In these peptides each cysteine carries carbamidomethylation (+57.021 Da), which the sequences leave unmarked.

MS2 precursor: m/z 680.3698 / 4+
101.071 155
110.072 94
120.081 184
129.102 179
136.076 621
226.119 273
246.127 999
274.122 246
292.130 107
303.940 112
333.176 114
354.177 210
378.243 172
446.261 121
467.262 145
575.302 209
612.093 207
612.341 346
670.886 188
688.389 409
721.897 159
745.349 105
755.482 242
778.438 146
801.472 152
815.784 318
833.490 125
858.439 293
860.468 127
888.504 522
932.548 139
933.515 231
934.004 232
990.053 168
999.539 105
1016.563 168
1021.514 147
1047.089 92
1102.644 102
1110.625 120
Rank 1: CLPQQIIFYIGHGELGHPAILVSR (90%)
PTMs: only the fixed ones
Theoretical neutral mass: 2717.4476 Da
Precursor mass error: +0.9 ppm
Intensity explained: 59%
Cleavages seen: 7 of 23
From protein: GDH/6PGL endoplasmic bifunctional protein (H6pd, Q8CFX1)
Location: 390-413
Protein's organism: Mus musculus
Precursor neutral mass: 2717.450 Da
Fragment assignments: 755.48 (y7) | 378.24 (y7²⁺) | 721.90 (y14²⁺) | 778.44 (y15²⁺) | 933.52 (y17²⁺) | 990.05 (y18²⁺) | 1110.63 (y20²⁺) | 815.78 (y22³⁺) | 612.09 (y22⁴⁺) | 274.12 (b2) | 932.55 (y9-NH3) | 246.13 (a2) | 226.12 (internal PQ) | 354.18 (internal PQQ) | 467.26 (internal LPQQ) | 101.07 (imm Q) | 110.07 (imm H) | 120.08 (imm F) | 136.08 (imm Y) | 612.34 (y22⁴⁺ 13C)
Probable co-eluting peptide: MKQVEELYQSLLELGEK [z=3] - 333.18 (y3) | 446.26 (y4) | 575.30 (y5) | 688.39 (y6) | 801.47 (y7) | 858.44 (b7) | 888.50 (y8) | 1016.56 (y9)

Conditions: The specimen is from Mus musculus. MTBE/MeOH/NH4Cl extraction; protein pellet lysed in urea, reduced, alkylated, trypsin digested, C18 desalted; nanoLC Q Exactive HF-X, DDA, positive mode. Recorded for this sample: genotype: wild type; health: healthy. Proteins were cut into peptides with trypsin. MS/MS on Q Exactive HF-X, fragmentation by HCD.